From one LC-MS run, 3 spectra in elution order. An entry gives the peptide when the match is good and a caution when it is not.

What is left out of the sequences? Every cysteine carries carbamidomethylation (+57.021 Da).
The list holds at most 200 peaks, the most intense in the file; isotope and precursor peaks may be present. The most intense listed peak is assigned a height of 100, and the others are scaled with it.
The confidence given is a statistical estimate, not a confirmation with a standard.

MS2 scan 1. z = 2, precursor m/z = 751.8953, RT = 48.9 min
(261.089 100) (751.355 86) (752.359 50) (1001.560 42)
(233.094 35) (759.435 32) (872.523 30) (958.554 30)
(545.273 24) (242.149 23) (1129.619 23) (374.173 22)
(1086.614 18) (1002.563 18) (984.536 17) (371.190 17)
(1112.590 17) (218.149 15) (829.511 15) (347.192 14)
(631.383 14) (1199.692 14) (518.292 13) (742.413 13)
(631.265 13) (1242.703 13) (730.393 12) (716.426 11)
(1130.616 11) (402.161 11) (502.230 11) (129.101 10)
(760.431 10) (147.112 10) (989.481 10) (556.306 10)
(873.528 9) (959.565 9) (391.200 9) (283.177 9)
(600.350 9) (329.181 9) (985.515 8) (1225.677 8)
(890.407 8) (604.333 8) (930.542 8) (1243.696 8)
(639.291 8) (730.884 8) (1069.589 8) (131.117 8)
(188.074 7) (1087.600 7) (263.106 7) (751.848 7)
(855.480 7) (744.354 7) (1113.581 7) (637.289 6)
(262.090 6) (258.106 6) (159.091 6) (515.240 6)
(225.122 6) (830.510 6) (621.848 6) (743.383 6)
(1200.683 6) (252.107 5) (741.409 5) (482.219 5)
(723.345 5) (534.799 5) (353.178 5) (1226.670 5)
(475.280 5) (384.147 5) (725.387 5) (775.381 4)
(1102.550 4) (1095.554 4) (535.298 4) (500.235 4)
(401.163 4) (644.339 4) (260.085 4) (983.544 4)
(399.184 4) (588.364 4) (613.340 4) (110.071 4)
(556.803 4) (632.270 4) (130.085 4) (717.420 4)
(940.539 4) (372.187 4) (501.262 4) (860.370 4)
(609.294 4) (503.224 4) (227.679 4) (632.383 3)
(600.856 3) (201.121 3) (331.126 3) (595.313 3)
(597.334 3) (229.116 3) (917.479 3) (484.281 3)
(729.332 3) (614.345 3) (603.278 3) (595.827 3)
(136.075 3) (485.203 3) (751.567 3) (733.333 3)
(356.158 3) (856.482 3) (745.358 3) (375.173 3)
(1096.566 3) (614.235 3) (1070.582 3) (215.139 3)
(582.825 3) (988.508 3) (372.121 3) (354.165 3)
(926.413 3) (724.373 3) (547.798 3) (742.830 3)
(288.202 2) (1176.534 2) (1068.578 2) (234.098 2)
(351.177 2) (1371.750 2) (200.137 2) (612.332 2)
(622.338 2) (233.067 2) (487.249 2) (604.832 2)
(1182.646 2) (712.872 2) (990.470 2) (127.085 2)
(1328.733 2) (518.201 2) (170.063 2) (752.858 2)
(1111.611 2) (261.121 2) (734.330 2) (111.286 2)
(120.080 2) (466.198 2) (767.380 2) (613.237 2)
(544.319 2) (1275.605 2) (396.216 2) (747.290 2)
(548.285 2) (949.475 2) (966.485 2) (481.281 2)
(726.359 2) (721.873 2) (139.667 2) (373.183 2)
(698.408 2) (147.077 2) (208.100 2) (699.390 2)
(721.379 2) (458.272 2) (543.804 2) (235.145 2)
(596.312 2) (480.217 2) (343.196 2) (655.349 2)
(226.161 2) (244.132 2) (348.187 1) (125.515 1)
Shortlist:
1. MELQEIQLK(+43.01)EAK, 45%
2. MEIQEIQLK(+43.01)EAK, 45%
I/L variants: identical fragment masses.
Fragment matches (best match):
  147.11 y1
  218.15 y2
  347.19 y3
  518.29 y4
  631.38 y5
  759.44 y6
  872.52 y7
  1001.56 y8
  1129.62 y9
  1242.70 y10
  621.85 y10++
  1371.75 y11
  261.09 b2
  374.17 b3
  502.23 b4
  631.27 b5
  744.35 b6
  129.10 y1-H2O
  130.09 y1-NH3
  200.14 y2-H2O
  201.12 y2-NH3
  329.18 y3-H2O
  501.26 y4-NH3
  742.41 y6-NH3
  855.48 y7-NH3
  983.54 y8-H2O
  984.54 y8-NH3
  1111.61 y9-H2O
  1112.59 y9-NH3
  556.31 y9-H2O++
  1225.68 y10-NH3
  613.34 y10-NH3++
  356.16 b3-H2O
  485.20 b4-NH3
  233.09 a2
  603.28 a5
  743.38 prec-NH3++
  242.15 internal LQ
  258.11 internal QE
  353.18 internal ELQ-H2O
  371.19 internal ELQ
  372.19 internal K(+43.01)EA
  500.24 internal ELQE
  234.10 a2 iso1
  262.09 b2 iso1
  375.17 b3 iso1
  556.80 y9-H2O++ iso1
  632.27 b5 iso1
  632.38 y5 iso1
  745.36 b6 iso1
  856.48 y7-NH3 iso1
  873.53 y7 iso1
  1002.56 y8 iso1
  1130.62 y9 iso1
  1226.67 y10-NH3 iso1
  1243.70 y10 iso1

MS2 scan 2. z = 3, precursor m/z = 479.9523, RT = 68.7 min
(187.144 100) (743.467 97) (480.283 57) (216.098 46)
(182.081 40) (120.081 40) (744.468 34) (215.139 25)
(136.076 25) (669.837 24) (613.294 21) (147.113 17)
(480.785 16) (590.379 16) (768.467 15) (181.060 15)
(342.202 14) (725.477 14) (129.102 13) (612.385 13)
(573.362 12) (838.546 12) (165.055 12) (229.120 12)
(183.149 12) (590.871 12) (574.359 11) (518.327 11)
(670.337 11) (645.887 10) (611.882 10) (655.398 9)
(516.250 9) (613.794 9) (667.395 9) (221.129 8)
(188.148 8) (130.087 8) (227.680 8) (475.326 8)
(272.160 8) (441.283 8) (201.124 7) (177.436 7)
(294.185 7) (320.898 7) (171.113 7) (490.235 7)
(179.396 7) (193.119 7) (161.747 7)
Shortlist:
1. SQLDIIIHSLK(+43.01)K, 65%
Fragment matches:
  147.11 y1
  518.33 y4
  768.47 y6
  441.28 y7++
  611.88 y10++
  216.10 b2
  129.10 y1-H2O
  130.09 y1-NH3
  667.40 y11-NH3++
  612.39 y10++ iso1

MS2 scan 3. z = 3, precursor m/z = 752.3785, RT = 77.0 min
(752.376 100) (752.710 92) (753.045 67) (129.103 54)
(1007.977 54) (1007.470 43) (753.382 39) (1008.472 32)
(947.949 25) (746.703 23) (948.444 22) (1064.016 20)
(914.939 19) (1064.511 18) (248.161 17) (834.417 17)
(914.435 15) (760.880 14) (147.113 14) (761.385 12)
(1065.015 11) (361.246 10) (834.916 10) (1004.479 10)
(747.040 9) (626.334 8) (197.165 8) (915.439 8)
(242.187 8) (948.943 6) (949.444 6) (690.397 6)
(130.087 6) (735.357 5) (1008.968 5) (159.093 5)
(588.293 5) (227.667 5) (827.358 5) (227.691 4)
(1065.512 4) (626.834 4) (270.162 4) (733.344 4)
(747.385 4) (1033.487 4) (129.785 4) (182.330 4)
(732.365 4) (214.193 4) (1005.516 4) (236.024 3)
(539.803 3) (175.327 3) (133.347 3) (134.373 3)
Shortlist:
1. KIWCFGPDGTGPNILTDITK + a sodium ion in place of a proton (+21.982 Da) (site open), 90%
From protein: Elongation factor 2 (EEF2, P13639)
Fragment matches:
  147.11 y1
  248.16 y2
  361.25 y3
  626.33 y12++
  760.88 y15++
  834.42 y16++
  914.44 y17++
  1007.47 y18++
  1064.02 y19++
  242.19 b2
  588.29 b4
  947.95 b17++
  129.10 y1-H2O
  130.09 y1-NH3
  214.19 a2
  746.70 prec-NH3+++
  752.38 prec+++
  159.09 immonium W
  626.83 y12++ iso1
  747.04 prec-NH3+++ iso1
  752.71 prec+++ iso1
  753.05 prec+++ iso2
  753.38 prec+++ iso3
  761.39 y15++ iso1
  834.92 y16++ iso1
  914.94 y17++ iso1
  915.44 y17++ iso2
  948.44 b17++ iso1
  948.94 b17++ iso2
  949.44 b17++ iso3
  1007.98 y18++ iso1
  1008.47 y18++ iso2
  1008.97 y18++ iso3
  1064.51 y19++ iso1
  1065.02 y19++ iso2
  1065.51 y19++ iso3

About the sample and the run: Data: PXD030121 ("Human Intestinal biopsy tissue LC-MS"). The sample comes from Homo sapiens. Biopsy ground in liquid nitrogen, TCA/acetone precipitation, urea solubilisation, reduction/alkylation, trypsin digestion; EASY-nLC 1200 nanoflow LC, Orbitrap Exploris 480, label-free. Sample details: material: colon biopsy tissue; clinical group: severe ulcerative colitis; treatment: none (no infliximab history). The proteins had been digested by trypsin. The instrument in this experiment was Orbitrap Exploris 480; ions were fragmented by HCD.